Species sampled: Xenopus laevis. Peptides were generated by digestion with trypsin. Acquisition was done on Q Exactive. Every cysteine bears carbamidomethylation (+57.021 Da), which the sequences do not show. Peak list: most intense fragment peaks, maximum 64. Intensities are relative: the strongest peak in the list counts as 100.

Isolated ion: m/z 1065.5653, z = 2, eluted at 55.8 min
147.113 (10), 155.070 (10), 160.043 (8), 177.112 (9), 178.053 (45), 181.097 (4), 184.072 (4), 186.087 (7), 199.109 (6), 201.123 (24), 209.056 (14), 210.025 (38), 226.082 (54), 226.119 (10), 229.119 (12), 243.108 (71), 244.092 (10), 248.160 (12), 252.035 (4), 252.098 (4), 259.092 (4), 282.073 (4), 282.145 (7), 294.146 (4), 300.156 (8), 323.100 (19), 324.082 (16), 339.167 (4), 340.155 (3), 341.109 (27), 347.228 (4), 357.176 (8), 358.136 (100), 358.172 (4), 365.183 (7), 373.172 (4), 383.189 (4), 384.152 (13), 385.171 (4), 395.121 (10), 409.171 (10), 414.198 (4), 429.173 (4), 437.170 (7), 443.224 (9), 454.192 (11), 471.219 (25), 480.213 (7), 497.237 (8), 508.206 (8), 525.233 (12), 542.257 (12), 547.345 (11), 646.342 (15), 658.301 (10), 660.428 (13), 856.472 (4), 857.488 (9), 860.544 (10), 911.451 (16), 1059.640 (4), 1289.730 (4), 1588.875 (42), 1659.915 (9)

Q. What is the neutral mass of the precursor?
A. Take the m/z, subtract 1.00728, multiply what remains by 2, and you get 2129.116 Da.

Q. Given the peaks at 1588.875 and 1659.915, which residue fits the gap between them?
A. Between the peaks lies a gap of 71.040, matching alanine (A), for which the residue mass is 71.037.

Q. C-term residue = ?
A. That is lysine (K).

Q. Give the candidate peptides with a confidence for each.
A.
1. NQDLAPTTTEQASILSLVTK	0.99

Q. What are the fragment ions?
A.
147.113: y1
181.097: internal PT-H2O
199.109: internal PT
201.123: internal SI
226.082: b2-NH3
229.119: internal DL
243.108: b2
244.092: internal QD
248.160: y2
300.156: internal DLA
341.109: b3-NH3
347.228: y3
357.176: internal QDL
358.136: b3
443.224: a4
454.192: b4-NH3
471.219: b4
525.233: b5-NH3
542.257: b5
547.345: y5
658.301: internal PTTTEQ
660.428: y6
860.544: y8
1059.640: y10
1289.730: y12
1588.875: y15
1659.915: y16